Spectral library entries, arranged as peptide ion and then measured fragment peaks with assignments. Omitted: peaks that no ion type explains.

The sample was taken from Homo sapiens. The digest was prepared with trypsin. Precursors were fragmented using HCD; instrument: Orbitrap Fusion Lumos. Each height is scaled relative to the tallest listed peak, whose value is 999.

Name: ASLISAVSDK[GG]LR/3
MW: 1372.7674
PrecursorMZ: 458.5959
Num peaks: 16
131.081 241 a2
159.076 289 b2
173.128 212 int. SL-28
175.119 145 y1
199.181 229 int. LI-28
201.123 165 int. SL
227.175 108 int. LI
254.150 269 b3-18
288.204 126 y2
416.237 109 y6^2
530.341 188 y3
645.370 102 y4
732.401 999 y5
831.466 389 y6
902.502 160 y7
989.539 512 y8
Conf.: very high, 99%

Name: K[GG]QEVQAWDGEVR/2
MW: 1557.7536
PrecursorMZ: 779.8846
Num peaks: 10
371.204 185 b2
460.251 313 y4
500.242 194 b3
575.286 180 y5
761.356 223 y6
832.394 447 y7
960.454 620 y8
1059.520 428 y9
1188.565 999 y10
1316.634 193 y11
Conf.: very high, 99%

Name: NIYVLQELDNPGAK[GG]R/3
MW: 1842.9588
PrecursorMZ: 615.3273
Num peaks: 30
175.119 65 y1
200.139 999 a2
228.134 269 b2
235.144 182 int. YV-28
242.150 160 int. LQ
258.109 49 int. QE
263.139 205 int. YV
321.688 206 y5^2
371.193 115 int. LQE
376.222 54 int. IYV
391.198 185 b3
488.294 56 y3
490.265 115 b4
545.315 153 y4
612.309 129 y10-18^2
642.367 777 y5
669.347 53 y11-17^2
677.855 150 y11^2
739.386 84 y6-17
756.407 355 y6
808.918 68 y13^2
854.412 86 y7-17
860.448 48 b7
871.434 419 y7
984.517 319 y8
1096.534 90 y9-17
1113.556 379 y9
1224.582 87 y10-17
1241.614 176 y10
1354.693 138 y11
Conf.: very high, 99%